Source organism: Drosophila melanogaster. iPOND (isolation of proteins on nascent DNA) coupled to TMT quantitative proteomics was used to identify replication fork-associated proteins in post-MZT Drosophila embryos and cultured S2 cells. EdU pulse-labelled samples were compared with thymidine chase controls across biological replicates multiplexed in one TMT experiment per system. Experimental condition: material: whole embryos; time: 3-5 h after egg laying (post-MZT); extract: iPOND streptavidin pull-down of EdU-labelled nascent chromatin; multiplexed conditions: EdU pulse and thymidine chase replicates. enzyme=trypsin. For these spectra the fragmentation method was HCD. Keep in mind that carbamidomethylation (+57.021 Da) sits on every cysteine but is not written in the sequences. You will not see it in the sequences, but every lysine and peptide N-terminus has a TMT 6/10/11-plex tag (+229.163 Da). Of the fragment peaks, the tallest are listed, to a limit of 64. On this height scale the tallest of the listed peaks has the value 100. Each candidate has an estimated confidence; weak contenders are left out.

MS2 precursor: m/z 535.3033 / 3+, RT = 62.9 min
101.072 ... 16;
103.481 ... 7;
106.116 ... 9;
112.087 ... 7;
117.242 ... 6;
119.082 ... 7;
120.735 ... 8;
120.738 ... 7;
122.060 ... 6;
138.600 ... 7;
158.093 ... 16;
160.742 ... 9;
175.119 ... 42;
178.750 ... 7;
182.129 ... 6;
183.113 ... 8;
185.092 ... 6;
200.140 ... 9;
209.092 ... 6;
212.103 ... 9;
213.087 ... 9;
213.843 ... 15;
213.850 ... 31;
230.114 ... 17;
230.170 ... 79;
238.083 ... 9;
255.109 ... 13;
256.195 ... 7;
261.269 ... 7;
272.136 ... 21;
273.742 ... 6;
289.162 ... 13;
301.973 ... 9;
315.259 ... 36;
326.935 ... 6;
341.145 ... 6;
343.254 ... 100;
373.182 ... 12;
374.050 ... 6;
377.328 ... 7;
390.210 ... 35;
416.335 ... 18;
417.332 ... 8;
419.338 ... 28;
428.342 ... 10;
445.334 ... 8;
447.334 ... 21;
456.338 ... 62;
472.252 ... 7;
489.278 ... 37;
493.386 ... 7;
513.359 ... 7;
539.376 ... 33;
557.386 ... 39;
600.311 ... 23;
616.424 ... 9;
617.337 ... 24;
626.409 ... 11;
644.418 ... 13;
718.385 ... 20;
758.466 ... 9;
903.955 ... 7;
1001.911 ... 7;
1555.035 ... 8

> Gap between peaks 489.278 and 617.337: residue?
Here the gap is 128.059, a match for glutamine (Q) with its residue mass of 128.059.

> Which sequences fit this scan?
  ILTSNQTQVTNR (0.99)

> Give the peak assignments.
y1 at 175.12; y2 at 289.16; y3 at 390.21; y4 at 489.28; y5 at 617.34; y6 at 718.39; b1 at 343.25; b2 at 456.34; b3 at 557.39; b4 at 644.42; b5 at 758.47; y1-NH3 at 158.09; y2-NH3 at 272.14; y3-NH3 at 373.18; y4-NH3 at 472.25; y5-NH3 at 600.31; b3-H2O at 539.38; b4-H2O at 626.41; a1 at 315.26; a2 at 428.34; a4 at 616.42; int(QT-H2O) at 212.10; int(QT) at 230.11; imm(Q) at 101.07; imm(R-NH3) at 112.09; whole tag at 230.17

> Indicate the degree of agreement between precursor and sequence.
Compared with the calculated m/z (535.3037), the error amounts to -0.7 ppm.

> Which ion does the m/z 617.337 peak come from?
The peak at m/z 617.337 is assigned to y5, which represents the last 5 residues (QVTNR), charge 1+.

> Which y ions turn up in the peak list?
y1, y2, y3, y4, y5 and y6.